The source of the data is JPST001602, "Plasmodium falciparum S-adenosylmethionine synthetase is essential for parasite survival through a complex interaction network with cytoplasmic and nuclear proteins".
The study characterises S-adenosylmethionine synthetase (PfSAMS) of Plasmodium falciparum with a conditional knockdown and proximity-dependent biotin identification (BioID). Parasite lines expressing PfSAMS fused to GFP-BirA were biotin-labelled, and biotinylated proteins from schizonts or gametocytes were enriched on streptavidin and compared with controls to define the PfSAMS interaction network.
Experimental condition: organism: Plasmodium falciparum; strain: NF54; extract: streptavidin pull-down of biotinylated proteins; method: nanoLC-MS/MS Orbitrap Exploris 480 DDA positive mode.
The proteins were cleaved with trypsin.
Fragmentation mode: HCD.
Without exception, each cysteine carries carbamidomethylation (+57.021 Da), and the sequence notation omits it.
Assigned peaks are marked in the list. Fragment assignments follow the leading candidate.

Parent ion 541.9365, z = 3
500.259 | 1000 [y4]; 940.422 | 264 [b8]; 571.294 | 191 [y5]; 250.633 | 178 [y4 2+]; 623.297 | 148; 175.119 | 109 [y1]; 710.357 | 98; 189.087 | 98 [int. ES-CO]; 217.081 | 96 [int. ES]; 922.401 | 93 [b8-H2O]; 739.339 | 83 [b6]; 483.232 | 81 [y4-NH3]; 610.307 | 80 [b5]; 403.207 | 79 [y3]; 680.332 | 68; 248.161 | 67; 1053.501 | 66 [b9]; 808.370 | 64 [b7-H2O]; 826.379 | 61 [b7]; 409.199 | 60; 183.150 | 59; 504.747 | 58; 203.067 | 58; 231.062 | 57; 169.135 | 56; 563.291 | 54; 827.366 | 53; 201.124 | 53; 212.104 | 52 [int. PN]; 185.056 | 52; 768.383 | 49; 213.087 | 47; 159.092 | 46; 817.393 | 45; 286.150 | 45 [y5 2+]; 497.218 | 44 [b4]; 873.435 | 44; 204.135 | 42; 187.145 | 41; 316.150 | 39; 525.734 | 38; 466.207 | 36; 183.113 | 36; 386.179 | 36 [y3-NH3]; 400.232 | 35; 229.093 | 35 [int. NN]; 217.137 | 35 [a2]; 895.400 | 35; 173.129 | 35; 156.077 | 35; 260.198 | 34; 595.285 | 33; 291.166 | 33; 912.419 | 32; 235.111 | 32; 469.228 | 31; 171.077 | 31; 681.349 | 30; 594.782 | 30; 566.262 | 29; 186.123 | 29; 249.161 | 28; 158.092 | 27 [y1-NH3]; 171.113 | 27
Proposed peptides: {"LMDHIESNLAPNNR": 0.99}
Chemical formula: C67H110N22O23S
Bonds covered: 9 of 13
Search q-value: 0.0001